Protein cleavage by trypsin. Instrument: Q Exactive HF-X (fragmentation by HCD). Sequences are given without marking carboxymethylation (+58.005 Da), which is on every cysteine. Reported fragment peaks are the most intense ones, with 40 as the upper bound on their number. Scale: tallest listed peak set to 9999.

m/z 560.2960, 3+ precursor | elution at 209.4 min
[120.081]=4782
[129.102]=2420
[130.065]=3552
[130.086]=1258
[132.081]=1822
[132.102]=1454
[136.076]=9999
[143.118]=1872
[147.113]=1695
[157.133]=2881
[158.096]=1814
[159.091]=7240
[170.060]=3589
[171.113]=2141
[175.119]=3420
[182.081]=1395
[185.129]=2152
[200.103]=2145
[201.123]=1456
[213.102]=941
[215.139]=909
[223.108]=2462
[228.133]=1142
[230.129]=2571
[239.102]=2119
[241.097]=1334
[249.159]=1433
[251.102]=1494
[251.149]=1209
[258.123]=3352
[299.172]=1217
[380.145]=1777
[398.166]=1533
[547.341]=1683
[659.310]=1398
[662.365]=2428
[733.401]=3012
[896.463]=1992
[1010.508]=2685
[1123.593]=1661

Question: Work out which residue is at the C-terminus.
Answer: The residue is arginine (R).

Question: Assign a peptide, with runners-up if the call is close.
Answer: WAVAQLNYADMLKR
Estimated probability: 99%

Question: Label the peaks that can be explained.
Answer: 136.076 immonium Y; 143.118 internal AV-CO; 159.091 immonium W; 171.113 internal AV; 175.119 y1; 200.103 internal AQ; 228.133 internal LN; 230.129 a2; 258.123 b2; 299.172 internal VAQ; 547.341 y4; 662.365 y5; 733.401 y6; 896.463 y7; 1010.508 y8; 1123.593 y9

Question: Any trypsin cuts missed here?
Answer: The number of missed sites is 1: after K13.